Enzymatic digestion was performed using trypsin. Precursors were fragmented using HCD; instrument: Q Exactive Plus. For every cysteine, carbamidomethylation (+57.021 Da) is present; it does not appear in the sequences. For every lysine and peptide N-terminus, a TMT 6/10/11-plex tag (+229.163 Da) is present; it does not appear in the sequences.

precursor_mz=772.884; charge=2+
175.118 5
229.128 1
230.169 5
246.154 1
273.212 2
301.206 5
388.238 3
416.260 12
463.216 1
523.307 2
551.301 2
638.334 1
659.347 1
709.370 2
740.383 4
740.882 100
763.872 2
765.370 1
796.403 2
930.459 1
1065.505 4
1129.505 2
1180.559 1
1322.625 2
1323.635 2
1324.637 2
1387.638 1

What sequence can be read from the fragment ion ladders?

The precursor sits at m/z 772.884 with charge 2+, so the neutral mass is 1543.753 Da.

y series, C-terminal residue first, counted from water plus a proton (19.018):
y1 175.118: +156.100 = R
y2 246.154: +71.036 = A
y4 416.260: +170.106 = a gap that fits A + V, or G + L/I (order open)
Step from the final y ion to the whole peptide (MH+): 1128.50 = a gap (residues unknown)

Stepping through the b ions from the N-terminus, beginning from a proton (1.007):
b1 301.206: +300.199 = A with the terminal +229.16
b2 388.238: +87.032 = S
b3 551.301: +163.063 = Y
b4 638.334: +87.033 = S
b5 709.370: +71.036 = A
b6 796.403: +87.033 = S
b? 1129.505: +333.102 = a gap that fits M(+15.99) + W (order open)

That gives ASYSAS{333.102}{170.106}AR; these steps do not settle the rest.

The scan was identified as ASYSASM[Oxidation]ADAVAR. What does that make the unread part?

333.102 Da is M[Oxidation]AD, whose residues add up to 333.099.
170.106 Da is AV, whose residues add up to 170.106.
Peptide mass: 1543.750 Da (calculated).

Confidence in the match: 0.99
Fragment ions: {"y1": 175.118, "y2-NH3": 229.128, "whole tag": 230.169, "y2": 246.154, "a1": 273.212, "b1": 301.206, "b2": 388.238, "y4": 416.260, "a3": 523.307, "b3": 551.301, "b4": 638.334, "b5": 709.370, "parent-CH4SO++": 740.882, "parent-H2O++": 763.872, "b6": 796.403, "y10-CH4SO": 930.459, "b9-CH4SO": 1065.505, "b9": 1129.505, "y12-CH4SO": 1180.559}